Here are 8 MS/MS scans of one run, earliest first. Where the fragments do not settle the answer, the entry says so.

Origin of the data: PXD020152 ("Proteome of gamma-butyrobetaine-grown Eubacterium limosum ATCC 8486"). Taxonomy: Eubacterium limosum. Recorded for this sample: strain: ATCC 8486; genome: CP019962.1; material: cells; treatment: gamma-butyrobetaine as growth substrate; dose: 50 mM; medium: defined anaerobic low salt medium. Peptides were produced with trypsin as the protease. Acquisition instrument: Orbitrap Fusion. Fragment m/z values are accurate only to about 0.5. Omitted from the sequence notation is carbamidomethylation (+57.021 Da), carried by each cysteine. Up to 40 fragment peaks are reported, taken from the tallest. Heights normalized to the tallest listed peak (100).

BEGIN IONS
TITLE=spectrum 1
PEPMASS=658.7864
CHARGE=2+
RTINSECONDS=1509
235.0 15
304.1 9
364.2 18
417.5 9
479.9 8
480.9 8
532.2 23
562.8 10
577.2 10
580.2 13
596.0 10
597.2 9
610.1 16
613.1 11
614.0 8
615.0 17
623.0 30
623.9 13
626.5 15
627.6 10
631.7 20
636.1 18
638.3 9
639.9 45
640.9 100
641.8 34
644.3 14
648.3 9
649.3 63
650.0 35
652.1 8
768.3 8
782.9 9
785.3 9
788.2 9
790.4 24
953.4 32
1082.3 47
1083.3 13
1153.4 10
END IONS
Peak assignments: no ion series assigned
Best hit: no confident match

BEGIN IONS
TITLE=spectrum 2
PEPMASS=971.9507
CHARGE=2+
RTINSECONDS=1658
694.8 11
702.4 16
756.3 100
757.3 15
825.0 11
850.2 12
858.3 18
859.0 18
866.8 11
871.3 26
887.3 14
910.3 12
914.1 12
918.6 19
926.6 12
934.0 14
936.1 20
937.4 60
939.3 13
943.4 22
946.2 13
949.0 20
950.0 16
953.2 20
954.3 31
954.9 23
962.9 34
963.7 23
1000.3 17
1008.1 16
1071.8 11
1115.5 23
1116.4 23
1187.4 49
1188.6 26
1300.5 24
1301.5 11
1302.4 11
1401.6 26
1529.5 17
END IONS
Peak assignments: no ion series assigned
Best hit: no peptide assigned

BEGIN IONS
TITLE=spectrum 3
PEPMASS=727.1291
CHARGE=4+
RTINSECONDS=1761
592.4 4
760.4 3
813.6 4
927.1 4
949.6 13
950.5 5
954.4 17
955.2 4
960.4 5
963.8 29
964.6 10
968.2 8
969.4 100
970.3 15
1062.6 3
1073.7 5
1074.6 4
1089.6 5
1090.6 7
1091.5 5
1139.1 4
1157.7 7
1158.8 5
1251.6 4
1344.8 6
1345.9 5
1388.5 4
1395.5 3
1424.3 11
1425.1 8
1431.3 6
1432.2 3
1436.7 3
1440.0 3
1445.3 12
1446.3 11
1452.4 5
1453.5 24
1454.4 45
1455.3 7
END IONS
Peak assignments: no ion series assigned
Best hit: no peptide assigned

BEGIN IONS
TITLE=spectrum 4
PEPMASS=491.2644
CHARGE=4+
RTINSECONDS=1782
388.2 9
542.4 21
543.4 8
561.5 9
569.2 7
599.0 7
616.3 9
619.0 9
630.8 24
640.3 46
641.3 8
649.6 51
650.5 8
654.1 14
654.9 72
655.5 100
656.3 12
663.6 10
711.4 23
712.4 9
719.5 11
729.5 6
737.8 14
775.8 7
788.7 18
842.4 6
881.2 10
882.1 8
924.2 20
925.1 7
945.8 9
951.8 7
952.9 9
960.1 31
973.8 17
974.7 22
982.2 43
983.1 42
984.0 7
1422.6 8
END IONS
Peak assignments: no ion series assigned
Best hit: not identified

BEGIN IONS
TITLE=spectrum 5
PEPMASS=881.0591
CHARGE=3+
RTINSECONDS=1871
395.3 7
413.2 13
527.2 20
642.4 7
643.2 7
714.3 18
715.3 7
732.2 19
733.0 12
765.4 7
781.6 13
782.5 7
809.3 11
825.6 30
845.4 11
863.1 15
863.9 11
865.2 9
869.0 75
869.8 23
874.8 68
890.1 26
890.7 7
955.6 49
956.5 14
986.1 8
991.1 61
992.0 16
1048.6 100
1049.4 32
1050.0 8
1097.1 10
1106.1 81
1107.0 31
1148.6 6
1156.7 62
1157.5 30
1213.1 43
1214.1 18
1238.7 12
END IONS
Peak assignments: no ion series assigned
Best hit: unknown

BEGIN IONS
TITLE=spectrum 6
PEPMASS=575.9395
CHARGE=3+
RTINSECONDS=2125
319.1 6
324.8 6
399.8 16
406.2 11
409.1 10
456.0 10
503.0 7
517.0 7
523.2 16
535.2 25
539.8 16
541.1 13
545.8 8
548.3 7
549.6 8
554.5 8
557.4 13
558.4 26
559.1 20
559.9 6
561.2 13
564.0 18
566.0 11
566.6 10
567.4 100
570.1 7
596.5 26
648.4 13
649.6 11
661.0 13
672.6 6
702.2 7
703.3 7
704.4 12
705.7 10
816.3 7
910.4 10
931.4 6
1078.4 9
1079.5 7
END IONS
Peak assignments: no ion series assigned
Best hit: no peptide assigned

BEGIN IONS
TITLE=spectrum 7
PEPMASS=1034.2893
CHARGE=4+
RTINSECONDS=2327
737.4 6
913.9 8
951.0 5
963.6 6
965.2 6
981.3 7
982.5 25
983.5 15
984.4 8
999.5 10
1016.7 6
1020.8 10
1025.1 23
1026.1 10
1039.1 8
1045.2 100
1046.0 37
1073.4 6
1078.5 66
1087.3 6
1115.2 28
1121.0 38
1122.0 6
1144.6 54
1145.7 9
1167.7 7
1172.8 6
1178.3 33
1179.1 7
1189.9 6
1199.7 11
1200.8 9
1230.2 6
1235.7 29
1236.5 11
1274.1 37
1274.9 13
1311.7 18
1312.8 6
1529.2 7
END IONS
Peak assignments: no ion series assigned
Best hit: unknown

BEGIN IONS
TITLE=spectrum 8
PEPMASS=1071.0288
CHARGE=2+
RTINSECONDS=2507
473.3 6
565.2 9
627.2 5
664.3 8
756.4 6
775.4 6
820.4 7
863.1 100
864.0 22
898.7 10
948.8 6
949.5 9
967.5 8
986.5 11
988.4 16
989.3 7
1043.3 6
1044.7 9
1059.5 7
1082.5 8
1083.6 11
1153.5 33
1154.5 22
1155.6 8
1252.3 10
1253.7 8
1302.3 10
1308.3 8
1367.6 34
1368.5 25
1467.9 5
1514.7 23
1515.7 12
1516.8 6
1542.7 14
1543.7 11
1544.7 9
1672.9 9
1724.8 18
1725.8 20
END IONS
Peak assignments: y5 at 565.2; b6 at 627.2; y6 at 664.3; b7-H2O at 756.4; y8 at 820.4; y18++ at 948.8; y9-H2O at 949.5; y9 at 967.5; y10 at 1082.5; y11 at 1153.5; y11 M+1 at 1154.5; y12 at 1252.3
Best hit: DETAPIFNVADFGVVGDVFK with an M+1 precursor, very likely, 85%
Modifications: none